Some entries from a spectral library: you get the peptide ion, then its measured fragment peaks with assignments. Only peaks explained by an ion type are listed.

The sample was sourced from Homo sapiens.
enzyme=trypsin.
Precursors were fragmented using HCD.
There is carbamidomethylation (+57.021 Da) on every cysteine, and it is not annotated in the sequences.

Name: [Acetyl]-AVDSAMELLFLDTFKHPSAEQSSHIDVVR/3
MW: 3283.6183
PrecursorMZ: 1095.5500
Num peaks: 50
284.124 10 internal-VDS-H2O
302.135 6 internal-VDS
328.150 32 b3
373.256 23 y3
397.172 45 b4-H2O
415.183 25 b4
468.210 87 b5-H2O
486.220 70 b5
488.284 6 y4
617.260 44 b6
712.860 38 y13++
738.430 5 y6
746.302 65 b7
772.387 6 y14-H2O++
781.391 15 y14++
825.458 6 y7
845.438 9 y15++
859.387 41 b8
912.492 8 y8
918.973 8 y16++
969.497 33 y17++
972.472 21 b9
986.501 7 y26+++
1024.843 7 y27+++
1027.010 37 y18++
1040.552 11 y9
1057.867 10 y28+++
1083.553 48 y19++
1089.547 8 p-H2O+++
1119.540 6 b10
1148.080 5 y20-H2O++
1157.086 100 y20++
1169.593 8 y10
1205.121 7 y21-NH3++
1213.629 79 y21++
1240.634 7 y11
1270.171 56 y22++
1325.688 8 y23-H2O++
1327.663 8 y12
1334.692 54 y23++
1391.706 5 y24-NH3++
1400.213 56 y24++
1424.713 80 y13
1435.731 24 y25++
1479.248 16 y26++
1528.255 5 y27-NH3++
1536.760 24 y27++
1561.773 28 y14
1689.867 4 y15
1842.911 11 b16-H2O
Estimated probability: 99%

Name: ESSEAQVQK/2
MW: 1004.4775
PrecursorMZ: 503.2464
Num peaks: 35
72.081 9 V immonium
84.045 36 E-H2O immonium
84.081 30 K-NH3 immonium
101.071 13 Q immonium
102.055 81 a1
129.102 76 y1-H2O
130.086 43 y1-NH3
147.077 9 internal-SS-CO
147.113 100 y1
175.071 7 internal-SS
189.087 55 a2
199.072 66 b2-H2O
200.103 20 internal-AQ
217.082 64 b2
228.135 18 internal-QV
257.161 26 y2-H2O
258.144 65 y2-NH3
270.108 7 internal-SEA-H2O
275.171 35 y2
286.104 18 b3-H2O
288.119 19 internal-SEA
299.173 9 internal-AQV
311.135 13 internal-EAQ-H2O
329.146 9 internal-EAQ
374.240 45 y3
415.147 22 b4-H2O
484.291 11 y4-H2O
485.275 20 y4-NH3
556.312 15 y5-NH3
573.336 89 y5
684.369 14 y6-H2O
685.358 8 y6-NH3
702.379 24 y6
789.411 33 y7
876.439 7 y8
Estimated probability: 99%